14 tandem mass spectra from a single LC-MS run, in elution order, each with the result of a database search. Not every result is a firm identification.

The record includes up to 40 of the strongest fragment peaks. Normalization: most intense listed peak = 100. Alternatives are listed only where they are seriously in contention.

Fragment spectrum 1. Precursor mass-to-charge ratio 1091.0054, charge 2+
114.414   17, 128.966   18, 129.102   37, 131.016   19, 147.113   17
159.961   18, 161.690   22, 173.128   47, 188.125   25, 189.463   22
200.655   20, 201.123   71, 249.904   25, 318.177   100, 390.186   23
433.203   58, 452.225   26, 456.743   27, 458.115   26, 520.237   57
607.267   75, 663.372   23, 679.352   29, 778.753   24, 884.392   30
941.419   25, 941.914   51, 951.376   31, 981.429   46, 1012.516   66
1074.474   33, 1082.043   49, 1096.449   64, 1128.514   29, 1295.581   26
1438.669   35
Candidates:
* SLVNTNDAAAKDC[+57.0215]TLSSN[+0.9840]GNK | near certain
Elemental formula: C86H145N27O37S
Residues whose order the peaks leave open: S1-L2, T5-A9, A10-K11, C13-L15, G19-N20
Matched peaks: 147.113 (y1 +K), 318.177 (y3 +GN), 433.203 (y4 +N[+0.9840]), 520.237 (y5 +S), 607.267 (y6 +S), 981.429 (y9 +C[+57.0215]TL), 1096.449 (y10 +D), 1295.581 (y12 +AK), 884.392 (y17++), 941.419 (y18++ +N), 201.123 (b2 +SL), 129.102 (y1-H2O), 173.128 (a2), 941.914 (y18++ isotope)

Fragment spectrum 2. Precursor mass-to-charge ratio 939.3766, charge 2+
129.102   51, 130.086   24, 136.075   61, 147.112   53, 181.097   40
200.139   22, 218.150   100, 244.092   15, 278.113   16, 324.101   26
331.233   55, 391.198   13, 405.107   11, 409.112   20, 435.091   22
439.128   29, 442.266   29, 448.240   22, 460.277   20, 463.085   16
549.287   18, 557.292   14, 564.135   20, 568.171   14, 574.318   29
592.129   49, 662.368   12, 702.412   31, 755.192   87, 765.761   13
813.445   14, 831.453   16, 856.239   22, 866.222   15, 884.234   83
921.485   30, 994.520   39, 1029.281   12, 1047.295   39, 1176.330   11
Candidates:
* YC[+57.0215]DEYEYEKNEIAK and an aluminium ion in place of three protons (+23.958 Da), position not fixed by the fragments | very likely
Matched peaks: 147.112 (y1 +K), 218.150 (y2 +A), 331.233 (y3 +I), 460.277 (y4 +E), 574.318 (y5 +N), 702.412 (y6 +K), 831.453 (y7 +E), 994.520 (y8 +Y), 324.101 (b2 +YC[+57.0215]), 439.128 (b3 +D), 592.129 (b4 +E[+23.9581]), 755.192 (b5 +Y), 884.234 (b6 +E), 1047.295 (b7 +Y), 1176.330 (b8 +E), 129.102 (y1-H2O), 130.086 (y1-NH3), 200.139 (y2-H2O), 442.266 (y4-H2O), 557.292 (y5-NH3), 813.445 (y7-H2O), 866.222 (b6-H2O), 1029.281 (b7-H2O), 564.135 (a4), 856.239 (a6), 244.092 (NE internal), 136.075 (imm Y)

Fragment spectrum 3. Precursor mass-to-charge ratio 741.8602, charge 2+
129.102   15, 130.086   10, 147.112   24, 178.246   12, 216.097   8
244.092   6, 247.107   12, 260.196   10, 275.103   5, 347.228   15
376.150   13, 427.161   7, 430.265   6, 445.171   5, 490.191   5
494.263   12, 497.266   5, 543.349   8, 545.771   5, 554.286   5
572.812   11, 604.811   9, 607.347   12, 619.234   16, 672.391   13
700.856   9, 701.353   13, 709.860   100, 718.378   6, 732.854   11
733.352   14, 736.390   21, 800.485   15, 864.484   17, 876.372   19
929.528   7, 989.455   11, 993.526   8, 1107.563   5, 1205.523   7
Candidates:
* [-18.0106]-EYTNEKELM[+15.9949]SLK | likely
Matched peaks: 147.112 (y1 +K), 260.196 (y2 +L), 347.228 (y3 +S), 494.263 (y4 +M[+15.9949]), 607.347 (y5 +L), 736.390 (y6 +E), 864.484 (y7 +K), 993.526 (y8 +E), 497.266 (y8++), 1107.563 (y9 +N), 554.286 (y9++), 604.811 (y10++ +T), 275.103 (b2 +[-18.0106]-EY), 376.150 (b3 +T), 490.191 (b4 +N), 619.234 (b5 +E), 876.372 (b7 +KE), 989.455 (b8 +L), 129.102 (y1-H2O), 130.086 (y1-NH3), 430.265 (y4-CH4SO), 543.349 (y5-CH4SO), 672.391 (y6-CH4SO), 718.378 (y6-H2O), 800.485 (y7-CH4SO), 929.528 (y8-CH4SO), 545.771 (y9-NH3++), 572.812 (y10-CH4SO++), 247.107 (a2), 709.860 (parent-CH4SO++), 732.854 (parent-H2O++), 733.352 (parent-NH3++), 216.097 (TN internal), 244.092 (NE internal)

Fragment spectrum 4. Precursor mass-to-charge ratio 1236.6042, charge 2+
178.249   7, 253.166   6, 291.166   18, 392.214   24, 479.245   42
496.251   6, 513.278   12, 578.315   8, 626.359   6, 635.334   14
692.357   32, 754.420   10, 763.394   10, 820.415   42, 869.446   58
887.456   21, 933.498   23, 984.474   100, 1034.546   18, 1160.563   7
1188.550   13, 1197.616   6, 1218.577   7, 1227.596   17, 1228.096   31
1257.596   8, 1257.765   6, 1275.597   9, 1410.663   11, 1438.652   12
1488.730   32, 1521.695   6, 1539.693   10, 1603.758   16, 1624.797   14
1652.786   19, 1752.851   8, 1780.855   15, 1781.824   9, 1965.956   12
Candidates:
* LRNEIQDN[+0.9840]GFSYTLGAGGVSTGSK | near certain
Elemental formula: C105H166N30O39
Residues whose order the peaks leave open: L1-E4, G9-S11, G22-K24
Matched peaks: 291.166 (y3 +GSK), 392.214 (y4 +T), 479.245 (y5 +S), 578.315 (y6 +V), 635.334 (y7 +G), 692.357 (y8 +G), 763.394 (y9 +A), 820.415 (y10 +G), 933.498 (y11 +L), 1034.546 (y12 +T), 1197.616 (y13 +Y), 1488.730 (y16 +GFS), 1603.758 (y17 +N[+0.9840]), 513.278 (b4), 626.359 (b5 +I), 754.420 (b6 +Q), 869.446 (b7 +D), 984.474 (b8 +N[+0.9840]), 1275.597 (b11 +GFS), 1438.652 (b12 +Y), 1539.693 (b13 +T), 1652.786 (b14 +L), 1780.855 (b16 +GA), 253.166 (b2-NH3), 496.251 (b4-NH3), 1257.596 (b11-H2O), 1521.695 (b13-H2O), 1410.663 (a12), 1624.797 (a14), 1752.851 (a16), 1227.596 (parent-H2O++), 1228.096 (parent-NH3++)

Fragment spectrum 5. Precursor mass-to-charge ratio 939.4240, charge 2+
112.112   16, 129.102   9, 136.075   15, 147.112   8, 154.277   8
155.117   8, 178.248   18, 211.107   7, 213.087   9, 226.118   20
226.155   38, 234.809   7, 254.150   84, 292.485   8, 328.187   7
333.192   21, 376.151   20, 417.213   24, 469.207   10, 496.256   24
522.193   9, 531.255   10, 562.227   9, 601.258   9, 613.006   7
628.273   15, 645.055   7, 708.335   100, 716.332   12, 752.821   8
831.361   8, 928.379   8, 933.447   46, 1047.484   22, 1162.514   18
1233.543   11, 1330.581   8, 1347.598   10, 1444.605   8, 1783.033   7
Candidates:
* [+26.0157]-LNYNNADNPQPDYWK | very likely
Residues whose order the peaks leave open: L1-N2, P9-Q10, P11-D12
Matched peaks: 147.112 (y1 +K), 333.192 (y2 +W), 496.256 (y3 +Y), 708.335 (y5 +PD), 933.447 (y7 +PQ), 1047.484 (y8 +N), 1162.514 (y9 +D), 1233.543 (y10 +A), 1347.598 (y11 +N), 254.150 (b2 +[+26.0157]-LN), 417.213 (b3 +Y), 531.255 (b4 +N), 716.332 (b6 +NA), 831.361 (b7 +D), 129.102 (y1-H2O), 1330.581 (y11-NH3), 1444.605 (y12-NH3), 628.273 (b5-NH3), 928.379 (b8-NH3), 112.112 (a1), 226.155 (a2), 213.087 (PD internal), 226.118 (PQ internal), 376.151 (PDY internal), 562.227 (PDYW internal), 601.258 (PQPDY internal), 136.075 (imm Y)

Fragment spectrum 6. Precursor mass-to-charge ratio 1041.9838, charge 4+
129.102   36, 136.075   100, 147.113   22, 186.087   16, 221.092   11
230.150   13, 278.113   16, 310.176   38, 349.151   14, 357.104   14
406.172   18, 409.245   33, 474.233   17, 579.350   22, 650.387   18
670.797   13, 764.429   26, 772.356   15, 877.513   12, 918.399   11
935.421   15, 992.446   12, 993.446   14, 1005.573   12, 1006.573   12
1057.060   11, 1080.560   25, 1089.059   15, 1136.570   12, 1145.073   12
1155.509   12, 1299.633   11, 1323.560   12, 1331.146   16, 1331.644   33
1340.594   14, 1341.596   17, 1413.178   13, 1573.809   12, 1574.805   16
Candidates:
* TKNDGAGQYGYNAYSN[+0.9840]GDQPVYNIHNSMVQLNAGIVYK | likely
* TKNDGAGQYGYNAYSNGDQ[+0.9840]PVYNIHNSMVQLNAGIVYK | long shot
The site of the modification is ambiguous.
Matched peaks, assuming the first: 147.113 (y1 +K), 310.176 (y2 +Y), 409.245 (y3 +V), 579.350 (y5 +GI), 650.387 (y6 +A), 764.429 (y7 +N), 877.513 (y8 +L), 1005.573 (y9 +Q), 1573.809 (y14), 1080.560 (y19++), 1331.644 (y24++), 1413.178 (y25++ +Y), 230.150 (b2 +TK), 772.356 (b8), 935.421 (b9 +Y), 992.446 (b10 +G), 1155.509 (b11 +Y), 1340.594 (b13 +NA), 670.797 (b13++), 129.102 (y1-H2O), 918.399 (b9-NH3), 1323.560 (b13-NH3), 186.087 (GQ internal), 221.092 (YG internal), 278.113 (YN internal), 349.151 (GQY internal), 406.172 (GQYG internal), 474.233 (PVYN internal), 136.075 (imm Y), 993.446 (b10 isotope), 1006.573 (y9 isotope), 1341.596 (b13 isotope), 1574.805 (y14 isotope)

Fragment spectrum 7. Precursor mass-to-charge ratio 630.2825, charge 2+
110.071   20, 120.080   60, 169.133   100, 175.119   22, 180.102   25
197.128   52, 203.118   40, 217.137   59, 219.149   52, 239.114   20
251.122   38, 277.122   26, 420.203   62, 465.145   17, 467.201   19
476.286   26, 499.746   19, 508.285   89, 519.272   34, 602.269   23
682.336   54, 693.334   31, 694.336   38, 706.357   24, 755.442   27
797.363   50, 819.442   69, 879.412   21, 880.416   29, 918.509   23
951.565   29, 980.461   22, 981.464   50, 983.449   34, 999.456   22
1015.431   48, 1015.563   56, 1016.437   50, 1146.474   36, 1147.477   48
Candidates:
* IMW[+31.9898]DYVGMGR | toss-up
* IM[+31.9898]WDYVGMGR | toss-up
The site of the modification is ambiguous.
Matched peaks, assuming the first: 175.119 (y1 +R), 420.203 (y4 +GMG), 519.272 (y5 +V), 682.336 (y6 +Y), 797.363 (y7 +D), 1015.431 (y8 +W[+31.9898]), 1146.474 (y9 +M), 217.137 (a2), 465.145 (MW[+31.9898]D internal), 1016.437 (y8 isotope), 1147.477 (y9 isotope)

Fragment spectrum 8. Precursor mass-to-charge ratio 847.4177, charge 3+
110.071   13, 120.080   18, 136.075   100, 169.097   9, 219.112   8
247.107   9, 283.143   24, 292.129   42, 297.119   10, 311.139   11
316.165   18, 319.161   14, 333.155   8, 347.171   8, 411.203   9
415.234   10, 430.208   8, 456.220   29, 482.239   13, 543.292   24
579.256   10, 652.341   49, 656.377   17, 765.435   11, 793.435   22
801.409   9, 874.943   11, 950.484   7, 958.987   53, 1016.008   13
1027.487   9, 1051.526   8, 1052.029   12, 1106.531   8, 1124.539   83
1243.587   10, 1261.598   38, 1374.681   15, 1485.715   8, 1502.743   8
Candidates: unidentified

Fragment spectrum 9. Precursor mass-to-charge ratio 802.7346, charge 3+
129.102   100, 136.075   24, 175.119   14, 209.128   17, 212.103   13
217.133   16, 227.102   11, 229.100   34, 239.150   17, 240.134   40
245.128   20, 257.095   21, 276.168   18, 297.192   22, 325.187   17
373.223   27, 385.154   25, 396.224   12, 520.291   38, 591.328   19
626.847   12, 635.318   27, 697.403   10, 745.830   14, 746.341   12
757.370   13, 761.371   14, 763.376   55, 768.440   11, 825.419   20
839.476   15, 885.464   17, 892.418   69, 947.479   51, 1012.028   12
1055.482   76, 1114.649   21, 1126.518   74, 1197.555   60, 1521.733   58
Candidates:
* C[+39.9949]IQKPFKPGGIAAYEQDMLTR | likely
Matched peaks: 175.119 (y1 +R), 276.168 (y2 +T), 520.291 (y4 +ML), 635.318 (y5 +D), 763.376 (y6 +Q), 892.418 (y7 +E), 1055.482 (y8 +Y), 1126.518 (y9 +A), 1197.555 (y10 +A), 1521.733 (y14), 761.371 (y14++), 825.419 (y15++ +K), 947.479 (y17++ +PF), 257.095 (b2 +C[+39.9949]I), 385.154 (b3 +Q), 757.370 (b6 +KPF), 885.464 (b7 +K), 229.100 (a2), 212.103 (PGG internal), 217.133 (PF-CO internal), 245.128 (PF internal), 325.187 (PGGI internal), 373.223 (KPF internal), 396.224 (PGGIA internal), 136.075 (imm Y)

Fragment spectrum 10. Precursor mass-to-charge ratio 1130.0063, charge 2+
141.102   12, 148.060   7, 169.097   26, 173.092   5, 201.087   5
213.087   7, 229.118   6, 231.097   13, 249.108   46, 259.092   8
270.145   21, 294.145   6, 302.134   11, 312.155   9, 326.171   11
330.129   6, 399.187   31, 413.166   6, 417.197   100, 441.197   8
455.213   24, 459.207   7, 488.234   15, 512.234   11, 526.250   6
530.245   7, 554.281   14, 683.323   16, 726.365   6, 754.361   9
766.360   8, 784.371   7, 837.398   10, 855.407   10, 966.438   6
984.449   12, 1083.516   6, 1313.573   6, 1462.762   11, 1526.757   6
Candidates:
* ETVEAPVEEVETVEEEAPAAE via the M+2 peak | very likely
Elemental formula: C95H149N21O42
Residues whose order the peaks leave open: E1-T2, V3-E4, P6-V7, E11-A20
Matched peaks: 148.060 (y1 +E), 231.097 (b2 +ET), 459.207 (b4 +VE), 530.245 (b5 +A), 726.365 (b7 +PV), 855.407 (b8 +E), 984.449 (b9 +E), 1083.516 (b10 +V), 201.087 (y2-H2O), 213.087 (b2-H2O), 312.155 (b3-H2O), 441.197 (b4-H2O), 512.234 (b5-H2O), 837.398 (b8-H2O), 966.438 (b9-H2O), 326.171 (PVE internal), 330.129 (EEA internal), 455.213 (PVEE internal), 554.281 (PVEEV internal), 683.323 (PVEEVE internal)

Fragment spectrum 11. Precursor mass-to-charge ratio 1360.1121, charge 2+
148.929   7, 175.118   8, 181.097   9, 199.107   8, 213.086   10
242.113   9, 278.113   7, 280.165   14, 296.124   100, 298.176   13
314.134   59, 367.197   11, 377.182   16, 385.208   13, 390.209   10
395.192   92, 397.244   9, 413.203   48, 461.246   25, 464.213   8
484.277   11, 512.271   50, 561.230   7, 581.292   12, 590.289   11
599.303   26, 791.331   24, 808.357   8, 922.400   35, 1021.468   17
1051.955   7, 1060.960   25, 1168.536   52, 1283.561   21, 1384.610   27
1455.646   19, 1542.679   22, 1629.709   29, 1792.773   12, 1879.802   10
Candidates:
* DPTVVSPGSSYSSATDFVNW[+31.9898]EATNR | very likely
Elemental formula: C116H171N31O45
Residues whose order the peaks leave open: D1-P2, P7-S9, T23-N24
Matched peaks: 175.118 (y1 +R), 390.209 (y3 +TN), 461.246 (y4 +A), 590.289 (y5 +E), 808.357 (y6 +W[+31.9898]), 922.400 (y7 +N), 1021.468 (y8 +V), 1168.536 (y9 +F), 1283.561 (y10 +D), 1384.610 (y11 +T), 1455.646 (y12 +A), 1542.679 (y13 +S), 1629.709 (y14 +S), 1792.773 (y15 +Y), 1879.802 (y16 +S), 1060.960 (y19++ +PGS), 213.086 (b2 +DP), 314.134 (b3 +T), 413.203 (b4 +V), 512.271 (b5 +V), 599.303 (b6 +S), 791.331 (y6-NH3), 1051.955 (y19-H2O++), 296.124 (b3-H2O), 395.192 (b4-H2O), 581.292 (b6-H2O), 385.208 (a4), 484.277 (a5), 181.097 (PT-H2O internal), 199.107 (PT internal), 242.113 (SPG internal), 280.165 (PTV-H2O internal), 298.176 (PTV internal), 397.244 (PTVV internal), 561.230 (VNW[+31.9898]E internal)

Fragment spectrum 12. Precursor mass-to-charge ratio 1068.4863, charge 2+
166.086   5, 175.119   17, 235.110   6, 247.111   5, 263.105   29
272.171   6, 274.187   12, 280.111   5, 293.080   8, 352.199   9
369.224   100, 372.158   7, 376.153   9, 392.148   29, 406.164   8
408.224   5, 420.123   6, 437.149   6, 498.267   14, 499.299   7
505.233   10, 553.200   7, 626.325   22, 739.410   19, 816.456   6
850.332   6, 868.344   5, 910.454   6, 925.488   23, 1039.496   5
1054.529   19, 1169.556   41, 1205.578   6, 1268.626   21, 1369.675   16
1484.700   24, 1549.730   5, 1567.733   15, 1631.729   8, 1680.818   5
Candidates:
* VM[+31.9898]ELM[+15.9949]DTVDEWIQEPPR | very likely
Elemental formula: C91H142N22O33S2
Residues whose order the peaks leave open: V1-M2
Matched peaks: 175.119 (y1 +R), 272.171 (y2 +P), 369.224 (y3 +P), 498.267 (y4 +E), 626.325 (y5 +Q), 739.410 (y6 +I), 925.488 (y7 +W), 1054.529 (y8 +E), 1169.556 (y9 +D), 1268.626 (y10 +V), 1369.675 (y11 +T), 1484.700 (y12 +D), 1631.729 (y13 +M[+15.9949]), 263.105 (b2 +VM[+31.9898]), 392.148 (b3 +E), 505.233 (b4 +L), 868.344 (b7 +M[+15.9949]DT), 352.199 (y3-NH3), 1567.733 (y13-CH4SO), 1680.818 (y14-CH4SO), 850.332 (b7-H2O), 235.110 (a2), 293.080 (M[+31.9898]E internal), 376.153 (LM[+15.9949]D internal), 406.164 (M[+31.9898]EL internal), 553.200 (M[+31.9898]ELM[+15.9949] internal)

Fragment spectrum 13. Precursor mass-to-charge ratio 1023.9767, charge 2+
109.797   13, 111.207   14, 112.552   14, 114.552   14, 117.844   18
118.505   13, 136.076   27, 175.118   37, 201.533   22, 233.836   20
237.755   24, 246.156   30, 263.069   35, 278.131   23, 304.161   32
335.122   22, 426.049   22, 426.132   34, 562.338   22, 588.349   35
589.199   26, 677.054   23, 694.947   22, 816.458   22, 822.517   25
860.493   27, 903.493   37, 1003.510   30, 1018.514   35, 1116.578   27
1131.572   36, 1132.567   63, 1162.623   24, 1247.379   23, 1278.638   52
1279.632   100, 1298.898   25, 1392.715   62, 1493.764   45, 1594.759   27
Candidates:
* M[+15.9949]DYQTLFNDSIN[+0.9840]QTLAR | near certain
Elemental formula: C87H135N23O32S
Residues whose order the peaks leave open: M1-D2, I11-N12, Q13-L15
Matched peaks: 175.118 (y1 +R), 246.156 (y2 +A), 588.349 (y5 +QTL), 816.458 (y7 +IN[+0.9840]), 903.493 (y8 +S), 1018.514 (y9 +D), 1132.567 (y10 +N), 1279.632 (y11 +F), 1392.715 (y12 +L), 1493.764 (y13 +T), 263.069 (b2 +M[+15.9949]D), 426.132 (b3 +Y), 136.076 (imm Y)

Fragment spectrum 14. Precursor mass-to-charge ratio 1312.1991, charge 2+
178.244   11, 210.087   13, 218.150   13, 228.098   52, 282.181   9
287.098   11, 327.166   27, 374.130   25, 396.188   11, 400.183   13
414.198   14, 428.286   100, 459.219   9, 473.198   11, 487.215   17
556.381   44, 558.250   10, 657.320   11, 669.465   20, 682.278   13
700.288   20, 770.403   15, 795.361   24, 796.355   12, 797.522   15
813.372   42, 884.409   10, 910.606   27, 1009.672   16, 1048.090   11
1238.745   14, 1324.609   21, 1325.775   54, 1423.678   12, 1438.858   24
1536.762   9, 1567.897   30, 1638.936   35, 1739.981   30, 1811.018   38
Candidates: no confident match

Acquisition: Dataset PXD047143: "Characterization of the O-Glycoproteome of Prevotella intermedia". The sample was obtained from Prevotella intermedia ATCC 25611 = DSM 20706. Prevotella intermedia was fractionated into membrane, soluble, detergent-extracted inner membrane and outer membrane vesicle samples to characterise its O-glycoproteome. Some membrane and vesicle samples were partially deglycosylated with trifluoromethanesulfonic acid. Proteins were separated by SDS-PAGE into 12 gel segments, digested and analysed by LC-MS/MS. Experimental condition: strain: ATCC 25611. Proteolysis was carried out with trypsin. The spectra were recorded on Orbitrap Fusion Lumos.